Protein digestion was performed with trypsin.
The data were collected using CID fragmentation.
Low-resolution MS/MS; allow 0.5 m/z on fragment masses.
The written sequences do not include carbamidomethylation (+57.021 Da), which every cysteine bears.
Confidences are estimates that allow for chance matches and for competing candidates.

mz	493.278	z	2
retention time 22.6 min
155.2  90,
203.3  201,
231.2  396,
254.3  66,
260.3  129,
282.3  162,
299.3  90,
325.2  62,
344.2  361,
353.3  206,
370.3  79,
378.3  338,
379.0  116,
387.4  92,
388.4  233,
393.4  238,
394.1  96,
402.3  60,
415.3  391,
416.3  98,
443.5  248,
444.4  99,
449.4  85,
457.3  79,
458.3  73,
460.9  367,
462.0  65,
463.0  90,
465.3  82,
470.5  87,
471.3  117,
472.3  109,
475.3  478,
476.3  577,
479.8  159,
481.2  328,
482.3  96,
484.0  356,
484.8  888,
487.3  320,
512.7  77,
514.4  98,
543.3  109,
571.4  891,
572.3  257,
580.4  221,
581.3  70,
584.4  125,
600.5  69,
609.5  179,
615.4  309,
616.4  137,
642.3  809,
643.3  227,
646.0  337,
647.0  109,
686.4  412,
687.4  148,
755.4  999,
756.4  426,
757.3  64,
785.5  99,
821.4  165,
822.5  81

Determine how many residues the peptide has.
The peptide has 11 residues.

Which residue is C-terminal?
K (lysine).

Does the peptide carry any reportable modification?
No modifications to list.

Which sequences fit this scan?
VMIAGAPAAGK
Est. probability: 0.99

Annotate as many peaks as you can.
514.4 -> y6 | 571.4 -> y7 | 642.3 -> y8 | 755.4 -> y9 | 378.3 -> y9^2+ | 231.2 -> b2 | 344.2 -> b3 | 415.3 -> b4 | 543.3 -> b6 | 821.4 -> b10-18 | 387.4 -> a4 | 484.0 -> prec-18^2+ | 416.3 -> b4 isotope | 572.3 -> y7 isotope | 643.3 -> y8 isotope | 756.4 -> y9 isotope | 822.5 -> b10-18 isotope

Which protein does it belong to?
adenylate kinase (CHLRE_12g494850v5, A8JDN2), residues 37 to 47.